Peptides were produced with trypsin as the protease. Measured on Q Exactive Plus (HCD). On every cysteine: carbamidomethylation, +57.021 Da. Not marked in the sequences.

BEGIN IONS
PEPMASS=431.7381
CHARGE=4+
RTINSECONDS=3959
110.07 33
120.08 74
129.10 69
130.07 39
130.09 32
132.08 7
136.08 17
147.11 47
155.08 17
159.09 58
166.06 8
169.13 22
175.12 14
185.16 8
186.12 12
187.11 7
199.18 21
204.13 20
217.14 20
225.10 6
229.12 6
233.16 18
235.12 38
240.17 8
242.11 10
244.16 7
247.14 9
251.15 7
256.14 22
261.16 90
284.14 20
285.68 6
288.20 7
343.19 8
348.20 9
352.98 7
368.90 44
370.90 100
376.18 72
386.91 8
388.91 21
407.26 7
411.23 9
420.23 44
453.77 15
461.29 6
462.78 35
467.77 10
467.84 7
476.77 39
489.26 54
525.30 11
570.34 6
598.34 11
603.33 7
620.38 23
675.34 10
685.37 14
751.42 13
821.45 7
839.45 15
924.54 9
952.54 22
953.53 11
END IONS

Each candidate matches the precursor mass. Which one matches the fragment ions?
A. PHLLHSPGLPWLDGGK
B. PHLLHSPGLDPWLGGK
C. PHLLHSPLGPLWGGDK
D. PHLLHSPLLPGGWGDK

PHLLHSPGLPWLDGGK, listed as A. A count of matched b and y ions gives 17 for A, 13 for B, 12 for C and 7 for D.

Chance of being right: 0.99
Assigned peaks: 147.11 is y1 | 204.13 is y2 | 261.16 is y3 | 376.18 is y4 | 489.26 is y5 | 675.34 is y6 | 235.12 is b2 | 348.20 is b3 | 461.29 is b4 | 598.34 is b5 | 685.37 is b6 | 343.19 is b6++ | 839.45 is b8 | 420.23 is b8++ | 952.54 is b9 | 476.77 is b9++ | 525.30 is b10++ | 129.10 is y1-H2O | 130.09 is y1-NH3 | 186.12 is y2-H2O | 187.11 is y2-NH3 | 821.45 is b8-H2O | 411.23 is b8-H2O++ | 467.77 is b9-H2O++ | 924.54 is a9 | 155.08 is internal-PG | 225.10 is internal-HS | 229.12 is internal-LD | 242.11 is internal-SPG | 251.15 is internal-HL | 256.14 is internal-PW-CO | 284.14 is internal-PW | 110.07 is imm(H) | 159.09 is imm(W)